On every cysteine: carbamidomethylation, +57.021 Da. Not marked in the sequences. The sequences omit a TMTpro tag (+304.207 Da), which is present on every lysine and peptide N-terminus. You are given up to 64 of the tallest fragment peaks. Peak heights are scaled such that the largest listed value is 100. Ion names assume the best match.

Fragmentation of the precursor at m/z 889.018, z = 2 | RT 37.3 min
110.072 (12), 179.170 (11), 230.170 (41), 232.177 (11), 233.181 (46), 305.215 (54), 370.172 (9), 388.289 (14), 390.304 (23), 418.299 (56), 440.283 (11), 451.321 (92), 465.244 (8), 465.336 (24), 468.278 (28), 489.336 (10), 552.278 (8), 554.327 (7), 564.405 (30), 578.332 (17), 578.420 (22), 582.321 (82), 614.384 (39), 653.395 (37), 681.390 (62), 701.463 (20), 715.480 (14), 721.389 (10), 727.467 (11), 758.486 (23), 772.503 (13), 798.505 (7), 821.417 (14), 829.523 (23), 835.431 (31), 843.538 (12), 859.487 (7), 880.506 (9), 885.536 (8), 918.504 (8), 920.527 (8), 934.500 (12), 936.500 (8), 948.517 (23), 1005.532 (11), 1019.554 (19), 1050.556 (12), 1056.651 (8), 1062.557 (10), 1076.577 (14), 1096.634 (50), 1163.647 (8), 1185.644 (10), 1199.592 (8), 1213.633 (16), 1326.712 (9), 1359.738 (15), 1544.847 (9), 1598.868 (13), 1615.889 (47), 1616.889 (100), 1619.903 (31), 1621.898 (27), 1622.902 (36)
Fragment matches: 451.321 [y1+], 614.384 [y2+], 727.467 [y3+], 798.505 [y4+], 885.536 [y5+], 1096.634 [y7+], 468.278 [b1+], 582.321 [b2+], 681.390 [b3+], 1050.556 [b7+], 1163.647 [b8+], 1326.712 [b9+], 440.283 [a1+], 554.327 [a2+], 653.395 [a3+], 880.506 [precursor-NH3++], 370.172 [internal-PNSA], 305.215 [cleaved tag]
Assignment: YNVPNSAIYK
Chance of being right: 90%
Modifications: only the fixed ones
Monoisotopic mass: 1776.0067 Da
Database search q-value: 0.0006
Protein match: Protein polybromo-1 (PBRM1, Q86U86)
Position in protein: 462-471
Species: Homo sapiens
Neutral mass: 1776.021 Da

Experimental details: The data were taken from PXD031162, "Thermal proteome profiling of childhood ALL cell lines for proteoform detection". The sample was taken from Homo sapiens. Recorded for this sample: material: cells; health: childhood B cell precursor acute lymphoblastic leukemia; extract: soluble protein after heat treatment; fraction: 56. The digesting enzyme was trypsin. Which instrument and fragmentation? Q Exactive HF and HCD.